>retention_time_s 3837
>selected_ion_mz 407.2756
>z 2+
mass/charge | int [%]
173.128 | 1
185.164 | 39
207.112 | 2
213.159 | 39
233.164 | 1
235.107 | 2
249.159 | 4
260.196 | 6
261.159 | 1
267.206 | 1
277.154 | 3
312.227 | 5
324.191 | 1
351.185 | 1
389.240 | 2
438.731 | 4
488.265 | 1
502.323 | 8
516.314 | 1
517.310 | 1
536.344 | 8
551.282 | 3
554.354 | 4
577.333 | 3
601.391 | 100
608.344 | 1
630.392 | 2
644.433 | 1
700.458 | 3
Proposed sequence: IVVIELK [99%]
Mods: none
Molecular formula: C39H72N8O10
Monoisotopic mass: 812.5371 Da
Precursor error: -0.6 ppm
Share of listed intensity explained: 85%
Bond coverage: 5 of 6
Measured neutral mass: 812.537 Da
Order not fixed by the main ion series: L6-K7
Fragment matches: 185.164 -> a2, 213.159 -> b2, 260.196 -> y2, 312.227 -> b3, 389.240 -> y3, 502.323 -> y4, 536.344 -> b5-H2O, 554.354 -> b5, 601.391 -> y5, 700.458 -> y6

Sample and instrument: Chemoautotrophic acid mine drainage biofilms grown in laboratory bioreactors with (15NH4)2SO4 as nitrogen source; whole-cell protein extract digested and analysed by LC-MS/MS on an LTQ Orbitrap Velos with Orbitrap MS2. The digestion used trypsin. Instrument used: LTQ Orbitrap Velos. Fragmentation used: CID.